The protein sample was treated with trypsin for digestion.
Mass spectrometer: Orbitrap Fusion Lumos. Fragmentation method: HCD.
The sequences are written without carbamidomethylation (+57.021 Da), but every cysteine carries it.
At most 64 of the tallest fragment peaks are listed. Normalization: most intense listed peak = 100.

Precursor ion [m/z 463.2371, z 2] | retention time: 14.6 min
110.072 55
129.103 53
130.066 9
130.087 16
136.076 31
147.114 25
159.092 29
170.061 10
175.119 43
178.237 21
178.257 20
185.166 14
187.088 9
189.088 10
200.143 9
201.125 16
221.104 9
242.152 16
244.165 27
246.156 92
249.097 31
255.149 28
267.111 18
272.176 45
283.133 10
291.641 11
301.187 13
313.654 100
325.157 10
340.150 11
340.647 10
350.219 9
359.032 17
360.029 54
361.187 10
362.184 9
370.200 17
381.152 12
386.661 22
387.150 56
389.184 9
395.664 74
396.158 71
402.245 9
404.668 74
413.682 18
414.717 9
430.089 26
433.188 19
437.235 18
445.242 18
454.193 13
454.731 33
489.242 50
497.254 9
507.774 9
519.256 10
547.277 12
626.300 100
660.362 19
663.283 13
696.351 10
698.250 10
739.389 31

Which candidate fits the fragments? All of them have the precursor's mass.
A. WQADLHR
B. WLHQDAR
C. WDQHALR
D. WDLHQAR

B
b and y ions matched to peaks: 3 for A, 9 for B, 3 for C and 4 for D.

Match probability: 0.99
Peak identities: imm. H (110.072); imm. W (159.092); y1 (175.119); y2 (246.156); a2 (272.176); y5(2+) (313.654); y3 (361.187); y6(2+) (370.200); HQD internal (381.152); b3 (437.235); y4 (489.242); b4-H2O (547.277); y5 (626.300); b5-NH3 (663.283); y6 (739.389)